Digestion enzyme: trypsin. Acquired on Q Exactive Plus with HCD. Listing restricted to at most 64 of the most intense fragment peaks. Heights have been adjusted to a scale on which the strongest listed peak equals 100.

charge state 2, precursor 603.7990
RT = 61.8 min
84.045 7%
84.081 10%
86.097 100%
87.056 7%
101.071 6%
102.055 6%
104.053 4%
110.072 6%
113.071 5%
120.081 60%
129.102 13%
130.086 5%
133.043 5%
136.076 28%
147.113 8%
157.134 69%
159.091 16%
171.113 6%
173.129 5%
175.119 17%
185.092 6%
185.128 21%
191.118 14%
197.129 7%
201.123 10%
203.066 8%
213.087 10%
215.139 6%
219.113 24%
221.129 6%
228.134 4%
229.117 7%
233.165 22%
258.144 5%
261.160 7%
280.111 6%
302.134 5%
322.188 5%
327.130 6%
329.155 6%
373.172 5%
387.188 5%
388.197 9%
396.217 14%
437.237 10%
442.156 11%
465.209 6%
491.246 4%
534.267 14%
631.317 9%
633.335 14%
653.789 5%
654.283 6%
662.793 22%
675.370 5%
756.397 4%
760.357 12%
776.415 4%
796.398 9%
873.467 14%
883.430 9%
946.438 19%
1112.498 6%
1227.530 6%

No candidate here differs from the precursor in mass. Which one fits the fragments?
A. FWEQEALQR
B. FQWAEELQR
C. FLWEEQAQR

Answer C: FLWEEQAQR. Totals of matched b and y ions: 1 for A, 1 for B and 5 for C.

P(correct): 99%
Ion assignments: {"86.097": "immonium L/I", "120.081": "immonium F", "233.165": "a2", "946.438": "y7", "175.119": "y1", "159.091": "immonium W", "760.357": "y6", "631.317": "y5", "84.045": "immonium E-18", "261.160": "b2", "102.055": "immonium E", "101.071": "immonium Q", "465.209": "y7-17^2"}